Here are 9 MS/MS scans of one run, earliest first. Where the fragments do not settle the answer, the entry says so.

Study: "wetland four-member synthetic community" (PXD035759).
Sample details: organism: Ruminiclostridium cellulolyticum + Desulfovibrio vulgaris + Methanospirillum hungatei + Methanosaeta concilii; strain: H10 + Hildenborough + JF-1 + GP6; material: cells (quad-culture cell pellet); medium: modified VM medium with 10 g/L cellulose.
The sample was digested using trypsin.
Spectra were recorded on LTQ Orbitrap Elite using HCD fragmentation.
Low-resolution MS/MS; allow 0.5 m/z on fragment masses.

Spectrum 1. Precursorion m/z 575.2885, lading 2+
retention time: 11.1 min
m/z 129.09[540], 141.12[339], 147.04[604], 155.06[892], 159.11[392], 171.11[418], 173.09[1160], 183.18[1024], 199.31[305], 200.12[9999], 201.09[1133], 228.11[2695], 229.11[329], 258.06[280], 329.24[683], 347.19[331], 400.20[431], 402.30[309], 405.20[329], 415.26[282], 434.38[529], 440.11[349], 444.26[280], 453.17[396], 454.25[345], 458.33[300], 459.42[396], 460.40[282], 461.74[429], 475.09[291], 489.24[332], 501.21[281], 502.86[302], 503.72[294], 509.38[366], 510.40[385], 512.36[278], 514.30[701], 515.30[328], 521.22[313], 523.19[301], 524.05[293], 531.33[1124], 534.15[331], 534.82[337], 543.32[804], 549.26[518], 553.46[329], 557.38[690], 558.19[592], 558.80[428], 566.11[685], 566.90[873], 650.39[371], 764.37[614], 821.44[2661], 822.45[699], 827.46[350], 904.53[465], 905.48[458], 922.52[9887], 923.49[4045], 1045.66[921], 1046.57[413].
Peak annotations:
129.09  y1-H2O
147.04  y1
200.12  a2
228.11  b2
347.19  y3
434.38  y4
531.33  y5-H2O
549.26  y5
650.39  y6
764.37  y7
821.44  y8
822.45  y8 M+1
922.52  y9
923.49  y9 M+1
Interpretation: NITGNTDSTVK [very strong, 98%]
Elemental formula: C46H80N14O20
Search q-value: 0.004
Order not fixed by the main ion series: N1-I2, T9-V10

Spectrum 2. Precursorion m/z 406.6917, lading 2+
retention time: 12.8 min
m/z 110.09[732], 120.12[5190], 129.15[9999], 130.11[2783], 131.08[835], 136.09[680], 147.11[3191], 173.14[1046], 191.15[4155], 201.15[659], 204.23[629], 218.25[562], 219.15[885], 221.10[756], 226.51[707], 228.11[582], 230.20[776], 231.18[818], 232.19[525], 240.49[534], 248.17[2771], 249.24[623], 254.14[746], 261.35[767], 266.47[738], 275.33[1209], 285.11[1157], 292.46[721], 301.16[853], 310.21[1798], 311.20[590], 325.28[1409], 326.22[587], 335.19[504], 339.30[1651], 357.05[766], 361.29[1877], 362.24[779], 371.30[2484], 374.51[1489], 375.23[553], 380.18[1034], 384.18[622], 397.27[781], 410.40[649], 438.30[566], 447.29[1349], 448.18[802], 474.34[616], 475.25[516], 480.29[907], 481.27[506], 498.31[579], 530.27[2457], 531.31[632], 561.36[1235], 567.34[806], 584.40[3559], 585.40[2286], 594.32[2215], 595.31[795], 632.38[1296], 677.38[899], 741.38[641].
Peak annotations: -
Interpretation: unidentified

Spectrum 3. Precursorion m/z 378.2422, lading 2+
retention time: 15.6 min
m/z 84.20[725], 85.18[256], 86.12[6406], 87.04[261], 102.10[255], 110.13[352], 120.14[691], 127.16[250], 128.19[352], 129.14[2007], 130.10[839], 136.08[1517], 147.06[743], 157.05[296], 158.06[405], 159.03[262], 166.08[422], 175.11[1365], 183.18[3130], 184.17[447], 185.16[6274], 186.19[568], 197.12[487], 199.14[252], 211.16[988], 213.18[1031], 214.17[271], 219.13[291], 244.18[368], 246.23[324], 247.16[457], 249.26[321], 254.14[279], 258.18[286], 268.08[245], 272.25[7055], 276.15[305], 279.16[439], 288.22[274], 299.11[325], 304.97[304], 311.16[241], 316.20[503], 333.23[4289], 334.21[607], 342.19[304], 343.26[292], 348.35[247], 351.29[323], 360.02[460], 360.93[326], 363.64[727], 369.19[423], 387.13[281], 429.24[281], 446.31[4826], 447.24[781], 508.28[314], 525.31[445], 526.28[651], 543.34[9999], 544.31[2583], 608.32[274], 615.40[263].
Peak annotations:
86.12  imm(L/I)
175.11  y1
185.16  a2
213.18  b2
258.18  y2-H2O
272.25  y5++
276.15  y2
316.20  y3-NH3
333.23  y3
429.24  y4-NH3
446.31  y4
447.24  y4 M+1
525.31  y5-H2O
526.28  y5-NH3
543.34  y5
544.31  y5 M+1
Interpretation: VIPLGTR [strong, 95%]
Elemental formula: C34H62N10O9
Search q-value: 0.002
Order not fixed by the main ion series: V1-I2

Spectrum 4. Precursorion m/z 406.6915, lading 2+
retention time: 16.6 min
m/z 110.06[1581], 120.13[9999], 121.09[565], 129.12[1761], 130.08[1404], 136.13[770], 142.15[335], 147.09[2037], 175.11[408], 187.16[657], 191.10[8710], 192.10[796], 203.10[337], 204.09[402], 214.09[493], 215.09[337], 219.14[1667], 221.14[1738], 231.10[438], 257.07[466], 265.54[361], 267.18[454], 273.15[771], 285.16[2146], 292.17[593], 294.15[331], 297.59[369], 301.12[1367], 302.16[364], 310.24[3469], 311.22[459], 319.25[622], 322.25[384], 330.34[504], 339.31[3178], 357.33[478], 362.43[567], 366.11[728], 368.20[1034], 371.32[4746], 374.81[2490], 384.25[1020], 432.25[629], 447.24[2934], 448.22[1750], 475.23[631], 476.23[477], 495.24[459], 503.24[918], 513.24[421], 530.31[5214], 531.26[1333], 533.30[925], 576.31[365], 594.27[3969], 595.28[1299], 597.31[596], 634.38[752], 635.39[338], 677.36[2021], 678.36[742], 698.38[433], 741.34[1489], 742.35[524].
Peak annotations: -
Interpretation: none found

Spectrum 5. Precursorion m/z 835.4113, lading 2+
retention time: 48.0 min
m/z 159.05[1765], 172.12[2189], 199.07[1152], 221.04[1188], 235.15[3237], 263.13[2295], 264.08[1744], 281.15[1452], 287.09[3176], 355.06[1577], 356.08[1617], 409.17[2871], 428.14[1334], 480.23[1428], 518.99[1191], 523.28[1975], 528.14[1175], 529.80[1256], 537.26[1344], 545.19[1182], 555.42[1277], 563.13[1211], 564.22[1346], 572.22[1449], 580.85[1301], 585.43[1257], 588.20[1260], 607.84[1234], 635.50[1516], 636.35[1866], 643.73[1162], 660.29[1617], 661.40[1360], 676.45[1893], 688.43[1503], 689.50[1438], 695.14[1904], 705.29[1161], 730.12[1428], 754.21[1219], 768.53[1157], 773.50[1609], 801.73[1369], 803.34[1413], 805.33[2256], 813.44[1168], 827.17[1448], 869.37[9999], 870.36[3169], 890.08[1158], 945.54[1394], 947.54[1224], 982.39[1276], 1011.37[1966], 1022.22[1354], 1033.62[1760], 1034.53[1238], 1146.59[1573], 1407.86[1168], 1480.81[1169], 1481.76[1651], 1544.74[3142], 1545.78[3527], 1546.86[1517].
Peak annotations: -
Interpretation: no reliable match

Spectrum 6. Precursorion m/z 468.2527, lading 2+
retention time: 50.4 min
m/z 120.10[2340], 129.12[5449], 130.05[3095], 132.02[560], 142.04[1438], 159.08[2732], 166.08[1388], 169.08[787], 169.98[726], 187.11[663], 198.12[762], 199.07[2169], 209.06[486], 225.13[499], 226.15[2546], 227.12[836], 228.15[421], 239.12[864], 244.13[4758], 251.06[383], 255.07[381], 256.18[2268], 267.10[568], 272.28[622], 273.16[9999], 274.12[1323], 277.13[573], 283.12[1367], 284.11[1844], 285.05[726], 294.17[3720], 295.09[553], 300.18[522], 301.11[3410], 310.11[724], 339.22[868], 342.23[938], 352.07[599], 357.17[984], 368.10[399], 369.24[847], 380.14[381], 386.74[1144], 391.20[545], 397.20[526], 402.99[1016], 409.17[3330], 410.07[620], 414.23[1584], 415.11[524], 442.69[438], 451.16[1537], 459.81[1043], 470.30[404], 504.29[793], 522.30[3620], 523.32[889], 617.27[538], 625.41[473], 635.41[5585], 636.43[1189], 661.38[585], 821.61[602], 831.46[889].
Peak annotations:
120.10  imm(F)
159.08  imm(W)
166.08  y1
273.16  a2
277.13  y2-NH3
283.12  b2-H2O
284.11  b2-NH3
294.17  y2
301.11  b2
391.20  y3-H2O
397.20  b3-NH3
409.17  y3
410.07  y3 M+1
414.23  b3
415.11  b3 M+1
504.29  y4-H2O
522.30  y4
523.32  y4 M+1
617.27  y5-H2O
635.41  y5
636.43  y5 M+1
Interpretation: NWLLDKF [very strong, 98%]
Elemental formula: C46H66N10O11
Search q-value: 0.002
Order not fixed by the main ion series: N1-W2

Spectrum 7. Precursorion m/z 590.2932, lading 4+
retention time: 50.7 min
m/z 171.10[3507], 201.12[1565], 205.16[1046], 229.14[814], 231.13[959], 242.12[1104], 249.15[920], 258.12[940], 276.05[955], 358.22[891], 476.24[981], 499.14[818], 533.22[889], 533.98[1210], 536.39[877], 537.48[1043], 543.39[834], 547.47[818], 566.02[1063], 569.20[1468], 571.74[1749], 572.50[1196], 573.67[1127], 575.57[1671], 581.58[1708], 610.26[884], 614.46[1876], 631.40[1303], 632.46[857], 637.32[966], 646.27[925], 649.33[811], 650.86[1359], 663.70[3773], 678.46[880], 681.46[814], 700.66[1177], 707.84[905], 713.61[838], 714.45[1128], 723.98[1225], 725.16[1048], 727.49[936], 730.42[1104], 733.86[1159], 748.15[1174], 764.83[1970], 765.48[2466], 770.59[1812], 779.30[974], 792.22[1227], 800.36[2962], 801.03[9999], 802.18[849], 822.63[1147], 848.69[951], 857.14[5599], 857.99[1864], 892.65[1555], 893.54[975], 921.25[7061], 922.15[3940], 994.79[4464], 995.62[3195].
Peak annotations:
171.10  b2
229.14  y2-NH3
242.12  b3
646.27  b7
663.70  y17+++
707.84  y11++
764.83  y12++
800.36  y13++
857.14  y14++
892.65  y15++
921.25  y16++
994.79  y17++
Interpretation: VAAEFGAIANDYHRYTFEGVK [strong, 95%]
Elemental formula: C108H156N28O32
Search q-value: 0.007
Order not fixed by the main ion series: V1-A2, D11-K21

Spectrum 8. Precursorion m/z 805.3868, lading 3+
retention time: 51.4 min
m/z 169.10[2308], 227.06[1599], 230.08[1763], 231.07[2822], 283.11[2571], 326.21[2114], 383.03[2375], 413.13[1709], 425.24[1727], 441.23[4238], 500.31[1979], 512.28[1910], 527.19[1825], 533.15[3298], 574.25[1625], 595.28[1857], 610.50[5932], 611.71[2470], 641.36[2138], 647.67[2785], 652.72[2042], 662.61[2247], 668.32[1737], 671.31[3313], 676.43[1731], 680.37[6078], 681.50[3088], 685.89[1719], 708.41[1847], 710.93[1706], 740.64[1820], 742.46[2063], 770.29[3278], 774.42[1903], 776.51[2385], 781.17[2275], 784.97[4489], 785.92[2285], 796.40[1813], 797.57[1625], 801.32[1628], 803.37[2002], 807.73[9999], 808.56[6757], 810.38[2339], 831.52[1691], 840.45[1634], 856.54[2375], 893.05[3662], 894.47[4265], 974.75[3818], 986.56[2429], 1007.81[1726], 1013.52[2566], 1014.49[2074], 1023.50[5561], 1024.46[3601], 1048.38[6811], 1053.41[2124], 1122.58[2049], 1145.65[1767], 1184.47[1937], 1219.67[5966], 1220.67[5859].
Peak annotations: -
Interpretation: unidentified

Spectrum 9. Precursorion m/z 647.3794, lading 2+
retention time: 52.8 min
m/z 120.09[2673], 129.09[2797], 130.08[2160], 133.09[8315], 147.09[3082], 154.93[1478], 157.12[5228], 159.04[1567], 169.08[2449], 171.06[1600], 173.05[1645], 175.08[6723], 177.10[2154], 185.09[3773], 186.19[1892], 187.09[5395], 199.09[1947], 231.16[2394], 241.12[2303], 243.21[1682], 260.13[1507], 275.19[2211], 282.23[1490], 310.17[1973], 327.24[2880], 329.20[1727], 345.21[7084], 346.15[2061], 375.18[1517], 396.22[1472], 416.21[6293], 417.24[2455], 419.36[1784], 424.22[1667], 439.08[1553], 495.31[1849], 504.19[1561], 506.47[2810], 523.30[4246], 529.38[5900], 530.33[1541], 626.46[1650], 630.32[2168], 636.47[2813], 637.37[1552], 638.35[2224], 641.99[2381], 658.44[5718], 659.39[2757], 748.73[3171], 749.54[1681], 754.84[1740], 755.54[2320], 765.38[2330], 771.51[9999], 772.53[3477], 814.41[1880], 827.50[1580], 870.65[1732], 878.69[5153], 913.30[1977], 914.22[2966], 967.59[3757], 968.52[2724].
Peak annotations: -
Interpretation: unidentified